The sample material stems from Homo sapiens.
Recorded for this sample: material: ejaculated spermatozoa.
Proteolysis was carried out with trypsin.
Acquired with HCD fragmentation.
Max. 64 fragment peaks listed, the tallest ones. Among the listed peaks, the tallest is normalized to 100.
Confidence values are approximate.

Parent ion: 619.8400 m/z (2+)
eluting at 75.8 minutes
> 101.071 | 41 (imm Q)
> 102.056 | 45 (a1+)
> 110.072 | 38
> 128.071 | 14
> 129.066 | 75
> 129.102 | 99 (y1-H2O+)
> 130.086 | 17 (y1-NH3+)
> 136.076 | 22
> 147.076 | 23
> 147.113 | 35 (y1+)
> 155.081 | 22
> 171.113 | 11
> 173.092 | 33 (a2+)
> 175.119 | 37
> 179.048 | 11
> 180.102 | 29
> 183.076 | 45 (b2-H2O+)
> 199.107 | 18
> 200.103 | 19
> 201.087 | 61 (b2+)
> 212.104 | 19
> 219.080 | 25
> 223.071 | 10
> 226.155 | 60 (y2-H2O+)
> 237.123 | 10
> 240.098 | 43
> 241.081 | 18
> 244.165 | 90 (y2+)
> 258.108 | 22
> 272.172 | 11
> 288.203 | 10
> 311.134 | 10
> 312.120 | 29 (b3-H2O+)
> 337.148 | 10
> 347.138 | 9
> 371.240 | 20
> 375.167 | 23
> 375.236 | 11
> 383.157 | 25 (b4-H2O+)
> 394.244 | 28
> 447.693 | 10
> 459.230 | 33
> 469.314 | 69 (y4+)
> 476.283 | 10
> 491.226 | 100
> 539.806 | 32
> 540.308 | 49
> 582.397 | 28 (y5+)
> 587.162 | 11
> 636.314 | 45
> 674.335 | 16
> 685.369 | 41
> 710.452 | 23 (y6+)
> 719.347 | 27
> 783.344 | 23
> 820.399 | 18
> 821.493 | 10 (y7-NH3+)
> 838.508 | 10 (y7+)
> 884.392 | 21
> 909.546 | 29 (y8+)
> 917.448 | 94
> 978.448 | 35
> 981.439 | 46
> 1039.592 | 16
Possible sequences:
#1 EAEAQQLPKPK: 99%
Modified residues: none; Precursor error: -1.0 ppm; Matched intensity: 38%; Backbone bonds with an ion: 8 of 10; Stretches of unproven order: E1-A2, P8-K9
Further peaks fit a co-eluting peptide: EQPTM[Oxidation]C[Carbamidomethyl]TSLR, 2+, precursor 619.78. Ions: y1+ 175.119, b2+ 258.108, y2+ 288.203, y3+ 375.236, y4+ 476.283, y5+ 636.314, y6+ 783.344, y7+ 884.392